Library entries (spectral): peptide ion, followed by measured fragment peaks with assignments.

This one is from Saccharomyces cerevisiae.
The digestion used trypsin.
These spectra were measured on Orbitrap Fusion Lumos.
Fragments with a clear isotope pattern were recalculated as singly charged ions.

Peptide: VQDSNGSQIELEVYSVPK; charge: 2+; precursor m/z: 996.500
211.108 169 b2-NH3
226.155 145 y2-H2O
228.135 308 b2
243.134 60 internal IE
244.093 156 internal QD
244.166 999 y2
280.130 65
332.162 68
343.162 190 b3
343.235 114 y3
430.268 186 y4
471.247 63 internal ELEV
485.164 74
554.186 68
584.234 60 b6-NH3
593.332 372 y5
653.257 58
692.401 183 y6
781.313 68
821.443 172 y7
856.451 76
894.398 60
912.413 67 b9-NH3
934.528 217 y8
1063.573 527 y9
1163.598 98
1172.553 65
1176.656 390 y10
1282.588 67 b12-H2O
1287.692 77 y11-NH3
1300.609 64 b12
1304.717 174 y11
1391.747 146 y12
1394.684 120
1448.771 275 y13
1492.753 143
1562.815 125 y14
1649.846 120 y15
1764.877 278 y16
1992.069 267
Estimated probability: 99%

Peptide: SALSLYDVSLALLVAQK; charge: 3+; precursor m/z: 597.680
185.129 84 internal AL
198.307 63
201.124 131 internal LS
208.187 68
227.176 94 internal LL
229.155 132
258.145 107 y2-NH3
272.160 140 b3
275.172 108 y2
275.593 84
282.182 174
284.124 83
298.214 128 internal LAL
312.191 94
323.172 103
341.182 250 b4-H2O
346.209 407 y3
359.192 112 b4
359.239 82
369.215 166
389.261 81
445.277 585 y4
454.266 134 b5-H2O
472.325 150
484.276 131
493.967 80
558.362 547 y5
560.270 118
671.445 613 y6
742.484 999 y7
839.446 127
855.569 285 y8
856.004 87
913.578 109
918.460 184 b9-H2O
942.600 520 y9
1004.291 117
1120.579 111
1156.689 94 y11
1663.370 93
Estimated probability: 99%

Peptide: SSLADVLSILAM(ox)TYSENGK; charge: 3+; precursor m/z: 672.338
201.123 50 internal SL
204.134 28 y2
215.103 45 internal DV
249.088 29 internal M(ox)T
270.145 130 b3-H2O
286.140 54 internal ADV
288.155 46 b3
296.197 37
301.152 29 y3-NH3
318.178 75 y3
361.955 29
397.210 31
447.223 28 y4
456.210 34 b5-H2O
468.246 61
474.219 42 b5
505.570 27
534.252 171 y5
555.275 29 b6-H2O
573.290 38 b6
581.329 45
642.311 29
656.325 30
694.411 34
697.316 193 y6
712.426 29
755.397 73 b8-H2O
798.364 273 y7
868.478 59 b9-H2O
881.399 77 y8-CH4SO
927.385 62 y8-H2O
945.399 198 y8
952.439 135 y9-CH4SO
998.426 52 y9-H2O
1005.385 31
1016.436 241 y9
1065.517 62 y10-CH4SO
1129.518 169 y10
1329.645 28 y12
1343.805 999
Estimated probability: 99%